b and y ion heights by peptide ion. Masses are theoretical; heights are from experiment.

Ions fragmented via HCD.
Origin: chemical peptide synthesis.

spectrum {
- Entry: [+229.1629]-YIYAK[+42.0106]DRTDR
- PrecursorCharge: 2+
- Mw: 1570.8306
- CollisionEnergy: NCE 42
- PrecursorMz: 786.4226
175.12:82 = y1
290.15:6 = y2
391.19:14 = y3
393.23:100 = b1
506.32:43 = b2
547.29:3 = y4
591.33:5 = b7^2
641.85:2 = b8^2
669.38:31 = b3
699.37:24 = b9^2
740.42:20 = b4
910.52:7 = b5
1025.55:13 = b6
1397.73:6 = b9
}

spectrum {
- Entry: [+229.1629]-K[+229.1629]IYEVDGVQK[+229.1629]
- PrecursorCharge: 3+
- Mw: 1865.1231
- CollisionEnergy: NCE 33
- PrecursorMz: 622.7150
252.67:3 = y2^2
294.22:9 = b1^2
350.76:11 = b2^2
376.28:20 = y1
432.29:16 = b3^2
437.76:1 = y6^2
496.81:57 = b4^2
504.33:42 = y2
546.35:26 = b5^2
587.43:4 = b1
603.86:100 = b6^2
632.37:45 = b7^2
660.42:53 = y4
681.91:30 = b8^2
700.51:2 = b2
745.93:11 = b9^2
775.45:31 = y5
874.52:11 = y6
992.62:4 = b4
1003.56:6 = y7
1091.69:2 = b5
1166.63:4 = y8
1206.71:3 = b6
1263.73:2 = b7
1279.71:3 = y9
}

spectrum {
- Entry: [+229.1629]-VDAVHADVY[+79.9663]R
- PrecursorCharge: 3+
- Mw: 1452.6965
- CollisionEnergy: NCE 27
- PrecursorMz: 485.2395
175.12:13 = y1
376.22:87 = b5^2
411.74:23 = b6^2
420.67:84 = y6^2
444.27:23 = b2
469.25:16 = b7^2
505.73:15 = y8^2
515.30:29 = b3
517.22:12 = y3
518.78:7 = b8^2
614.37:100 = b4
632.24:39 = y4
703.28:85 = y5
840.34:8 = y6
}

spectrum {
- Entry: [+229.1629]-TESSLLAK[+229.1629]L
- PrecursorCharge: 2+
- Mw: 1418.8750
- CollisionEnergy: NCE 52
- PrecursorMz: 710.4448
331.22:60 = b1
460.26:69 = b2
489.36:21 = y2
547.29:70 = b3
560.40:23 = y3
634.32:100 = b4
673.48:7 = y4
747.41:40 = b5
860.49:12 = b6
931.53:3 = b7
}

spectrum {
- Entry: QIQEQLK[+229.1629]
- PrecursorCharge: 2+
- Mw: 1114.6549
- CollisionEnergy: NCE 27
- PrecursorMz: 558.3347
242.15:23 = b2
370.21:13 = b3
376.28:100 = y1
437.76:19 = y5^2
489.36:62 = y2
499.25:12 = b4
617.42:30 = y3
627.31:6 = b5
746.46:43 = y4
874.52:55 = y5
}

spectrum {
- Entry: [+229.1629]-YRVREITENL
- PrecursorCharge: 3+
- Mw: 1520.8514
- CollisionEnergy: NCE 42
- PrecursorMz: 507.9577
132.10:69 = y1
246.14:11 = y2
275.17:22 = b2^2
324.71:4 = b3^2
393.23:15 = b1
402.76:49 = b4^2
467.28:55 = b5^2
523.82:27 = b6^2
549.33:7 = b2
574.34:25 = b7^2
638.86:100 = b8^2
695.89:38 = b9^2
973.53:4 = y8
}

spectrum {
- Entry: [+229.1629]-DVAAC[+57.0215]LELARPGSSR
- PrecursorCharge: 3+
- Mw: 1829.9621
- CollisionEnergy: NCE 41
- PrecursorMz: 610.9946
175.12:37 = y1
252.13:6 = y5^2
262.15:5 = y2
330.18:4 = y6^2
345.20:39 = b1
349.18:2 = y3
365.70:3 = y7^2
406.20:8 = y4
422.24:26 = y8^2
444.27:36 = b2
486.76:3 = y9^2
503.26:100 = y5
515.30:71 = b3
543.31:5 = y10^2
586.34:93 = b4
623.32:6 = y11^2
658.84:11 = y12^2
664.86:9 = b10^2
694.36:23 = y13^2
730.40:2 = y7
743.89:63 = y14^2
746.37:79 = b5
785.42:3 = b13^2
828.93:11 = b14^2
843.48:5 = y8
859.45:24 = b6
972.52:4 = y9
988.50:37 = b7
1085.61:2 = y10
1101.58:4 = b8
1172.62:3 = b9
1316.67:2 = y12
}

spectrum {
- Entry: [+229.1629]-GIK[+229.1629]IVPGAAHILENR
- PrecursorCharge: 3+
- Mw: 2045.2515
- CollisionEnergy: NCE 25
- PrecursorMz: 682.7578
175.12:3 = y1
289.16:10 = y2
379.27:3 = b3^2
391.22:2 = y6^2
400.28:1 = b2
418.20:1 = y3
435.81:12 = b4^2
485.35:100 = b5^2
531.29:3 = y4
533.87:1 = b6^2
539.29:13 = y10^2
562.38:2 = b7^2
597.90:4 = b8^2
633.42:7 = b9^2
644.37:3 = y5
701.95:8 = b10^2
758.49:4 = b11^2
781.43:4 = y6
815.03:3 = b12^2
824.00:2 = y13^2
852.47:3 = y7
870.62:2 = b4
879.56:13 = b13^2
880.54:4 = y14^2
923.51:1 = y8
936.58:4 = b14^2
969.69:7 = b5
980.53:2 = y9
1077.58:56 = y10
1176.65:3 = y11
1265.83:2 = b9
}

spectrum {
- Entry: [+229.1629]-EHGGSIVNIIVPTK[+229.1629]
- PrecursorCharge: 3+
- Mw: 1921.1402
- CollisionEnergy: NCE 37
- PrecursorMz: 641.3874
277.15:1 = b3^2
287.69:13 = y3^2
305.66:4 = b4^2
337.23:1 = y4^2
349.18:24 = b5^2
359.21:2 = b1
376.28:19 = y1
405.72:33 = b6^2
455.25:32 = b7^2
477.32:14 = y2
496.27:4 = b2
512.27:95 = b8^2
553.29:2 = b3
568.82:27 = b9^2
574.38:100 = y3
610.31:2 = b4
625.36:1 = b10^2
673.44:32 = y4
697.35:12 = b5
786.53:9 = y5
810.43:12 = b6
899.61:1 = y6
909.50:8 = b7
1023.54:13 = b8
1136.63:4 = b9
1249.71:2 = b10
}

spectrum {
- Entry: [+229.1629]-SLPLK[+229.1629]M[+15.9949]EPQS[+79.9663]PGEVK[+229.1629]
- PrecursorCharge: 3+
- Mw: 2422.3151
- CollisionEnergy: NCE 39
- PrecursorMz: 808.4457
317.20:48 = b1
376.28:58 = y1
379.73:5 = y5^2
430.29:52 = b2
475.34:34 = y2
499.34:29 = b5^2
572.86:7 = b6^2
575.79:3 = y8^2
604.39:11 = y3
637.38:23 = b7^2
640.42:11 = b4
661.41:13 = y4
685.91:4 = b8^2
749.94:12 = b9^2
758.46:100 = y5
997.68:3 = b5
}

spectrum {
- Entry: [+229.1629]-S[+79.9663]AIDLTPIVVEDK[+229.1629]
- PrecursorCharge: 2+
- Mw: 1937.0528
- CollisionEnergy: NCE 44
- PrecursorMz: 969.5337
376.28:100 = y1
397.17:21 = b1
468.21:3 = b2
491.30:21 = y2
581.29:7 = b3
620.35:19 = y3
696.32:12 = b4
719.41:16 = y4
818.48:11 = y5
931.57:2 = y6
1028.62:14 = y7
1129.67:3 = y8
}